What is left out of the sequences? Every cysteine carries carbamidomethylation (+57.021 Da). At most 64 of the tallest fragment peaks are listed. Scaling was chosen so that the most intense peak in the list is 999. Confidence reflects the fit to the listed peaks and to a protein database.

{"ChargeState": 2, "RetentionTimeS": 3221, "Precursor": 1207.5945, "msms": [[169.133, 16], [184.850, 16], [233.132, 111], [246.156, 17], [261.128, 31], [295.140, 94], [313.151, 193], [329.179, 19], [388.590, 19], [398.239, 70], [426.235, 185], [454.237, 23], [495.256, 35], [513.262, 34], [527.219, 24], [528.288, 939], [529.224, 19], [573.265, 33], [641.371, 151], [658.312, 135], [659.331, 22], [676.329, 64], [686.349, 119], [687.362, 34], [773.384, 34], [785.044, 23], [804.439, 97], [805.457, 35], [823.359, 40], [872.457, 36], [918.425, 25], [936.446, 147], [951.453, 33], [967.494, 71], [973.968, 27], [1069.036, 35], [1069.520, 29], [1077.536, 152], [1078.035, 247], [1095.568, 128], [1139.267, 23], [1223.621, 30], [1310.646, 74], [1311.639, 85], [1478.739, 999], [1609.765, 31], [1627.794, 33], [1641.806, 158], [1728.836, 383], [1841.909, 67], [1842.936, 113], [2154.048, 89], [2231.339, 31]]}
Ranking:
1) M[Oxidation]IPSQISYPASQGAYYIPGQGR[Methyl] (99%)
Modified residues: oxidation on M1 and methylation on R22; Calculated mass: 2413.1736 Da; Precursor mass error: +0.3 ppm; Cleavages seen: 13 of 21; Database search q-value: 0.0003; Protein match: Eukaryotic translation initiation factor 4 gamma 1 (EIF4G1, Q04637); Measured neutral mass: 2413.174 Da; Order not shown by the fragments: M1-I2, P3-Q5, P9-A10, G13-A14, P18-Q20, G21-R22
Interpreted peaks: 246.156 -> y2, 528.288 -> y5, 641.371 -> y6, 804.439 -> y7, 967.494 -> y8, 1095.568 -> y10, 1223.621 -> y11, 1310.646 -> y12, 1478.739 -> y14, 1641.806 -> y15, 1728.836 -> y16, 1841.909 -> y17, 2154.048 -> y20, 1077.536 -> y20^2, 261.128 -> b2, 573.265 -> b5, 686.349 -> b6, 773.384 -> b7, 936.446 -> b8, 1069.036 -> y20-NH3^2, 918.425 -> b8-H2O, 233.132 -> a2, 295.140 -> internal PSQ-H2O, 313.151 -> internal PSQ, 329.179 -> internal SQI, 426.235 -> internal IPSQ, 676.329 -> internal PSQISY, 1078.035 -> y20^2+i, 1311.639 -> y12+i

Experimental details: Sample source (organism): Homo sapiens. For digestion, trypsin was used. Ions fragmented via HCD.